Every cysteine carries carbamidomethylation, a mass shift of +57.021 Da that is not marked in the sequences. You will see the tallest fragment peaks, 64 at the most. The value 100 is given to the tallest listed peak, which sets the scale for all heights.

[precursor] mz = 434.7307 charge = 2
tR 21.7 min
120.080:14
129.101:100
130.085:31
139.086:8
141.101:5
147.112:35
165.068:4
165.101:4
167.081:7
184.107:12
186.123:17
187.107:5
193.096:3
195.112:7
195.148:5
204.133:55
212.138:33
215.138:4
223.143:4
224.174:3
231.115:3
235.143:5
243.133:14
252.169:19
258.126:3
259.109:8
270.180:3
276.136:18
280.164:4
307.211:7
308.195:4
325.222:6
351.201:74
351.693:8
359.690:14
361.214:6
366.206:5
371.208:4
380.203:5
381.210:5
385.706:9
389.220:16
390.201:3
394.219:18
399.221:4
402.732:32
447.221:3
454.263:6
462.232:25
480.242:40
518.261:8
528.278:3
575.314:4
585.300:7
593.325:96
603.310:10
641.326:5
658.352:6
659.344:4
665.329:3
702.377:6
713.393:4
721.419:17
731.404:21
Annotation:
120.080: immonium F
129.101: y1-H2O
130.085: y1-NH3
147.112: y1
186.123: y2-H2O
187.107: y2-NH3
204.133: y2
212.138: b2-CH4SO
215.138: int. LE-CO
243.133: int. LE
258.126: b2-H2O
259.109: b2-NH3
276.136: b2
325.222: b3-CH4SO
351.201: y3
361.214: y6++
371.208: b3-H2O
389.220: b3
390.201: int. LEF
402.732: precursor-CH4SO++
447.221: int. LEFG
454.263: b4-CH4SO
462.232: y4-H2O
480.242: y4
518.261: b4
575.314: y5-H2O
593.325: y5
658.352: b6-CH4SO
665.329: b5
721.419: y6
Peptide matches:
1. M(ox)KLEFGK - almost certain
Modified residues: oxidation on M1 | Chemical formula: C39H65N9O11S | Mass error: -6.4 ppm | Intensity explained: 75% | Backbone bonds with an ion: 6 of 6 | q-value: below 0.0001 | Source protein: WbqC-like protein family protein (Fjoh_0207, A5FNG8) | Protein positions: 131-137 | Precursor neutral mass: 867.447 Da | Order taken from the database: none

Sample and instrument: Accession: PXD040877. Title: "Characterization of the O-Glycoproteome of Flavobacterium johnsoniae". Sample organism: Flavobacterium johnsoniae UW101. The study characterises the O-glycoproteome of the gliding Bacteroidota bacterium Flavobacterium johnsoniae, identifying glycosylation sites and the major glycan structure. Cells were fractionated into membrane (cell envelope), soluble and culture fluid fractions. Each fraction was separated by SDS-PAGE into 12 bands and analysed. Experimental condition: strain: UW101; material: soluble fraction; extract: SDS-PAGE gel bands, trypsin digest. Digest: trypsin. The instrument in this experiment was Orbitrap Fusion Lumos.